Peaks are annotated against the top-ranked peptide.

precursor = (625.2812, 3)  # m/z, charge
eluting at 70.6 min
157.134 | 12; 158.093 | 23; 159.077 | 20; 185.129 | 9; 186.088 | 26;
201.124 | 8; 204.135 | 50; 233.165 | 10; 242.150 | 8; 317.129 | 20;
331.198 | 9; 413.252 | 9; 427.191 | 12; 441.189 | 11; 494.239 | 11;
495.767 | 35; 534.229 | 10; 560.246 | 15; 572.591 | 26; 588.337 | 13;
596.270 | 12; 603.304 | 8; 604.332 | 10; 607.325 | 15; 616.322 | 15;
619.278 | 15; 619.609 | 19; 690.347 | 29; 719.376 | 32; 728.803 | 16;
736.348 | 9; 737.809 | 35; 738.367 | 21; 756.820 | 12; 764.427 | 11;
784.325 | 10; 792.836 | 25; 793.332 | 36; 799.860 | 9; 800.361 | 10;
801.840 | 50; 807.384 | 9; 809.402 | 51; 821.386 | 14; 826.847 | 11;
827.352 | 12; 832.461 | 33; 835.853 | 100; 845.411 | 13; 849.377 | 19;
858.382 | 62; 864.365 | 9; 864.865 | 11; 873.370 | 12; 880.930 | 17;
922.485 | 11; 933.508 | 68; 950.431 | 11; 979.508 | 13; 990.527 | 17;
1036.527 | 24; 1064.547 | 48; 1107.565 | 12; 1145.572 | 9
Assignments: 204.14 y2 +GK, 736.35 y7, 807.38 y8 +A, 737.81 y13 2+, 801.84 y14 2+ +Q, 858.38 y15 2+ +L, 572.59 y15 3+, 596.27 y16 3+ +A, 159.08 b2 +SA, 728.80 y13-H2O 2+, 792.84 y14-H2O 2+, 793.33 y14-NH3 2+, 849.38 y15-H2O 2+, 619.28 p-H2O 3+, 619.61 p-NH3 3+
Match: SALQSINEWASQTTDGK with a calcium ion in place of two protons (+37.947 Da); the site is not settled
Match confidence: tentative
Precursor neutral mass: 1872.822 Da

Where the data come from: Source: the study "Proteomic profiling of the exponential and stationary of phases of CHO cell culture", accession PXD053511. The specimen is from Cricetulus griseus. Recorded for this sample: strain: CHO-K1GS (non-antibody producing); material: cell pellet; medium: CD FortiCHO with 4 mM L-glutamine; treatment: cycloheximide before harvest; dose: 100 µg/ml for 5 min; time: 96 h (exponential phase). Protease: trypsin. These are HCD spectra acquired on Orbitrap Eclipse.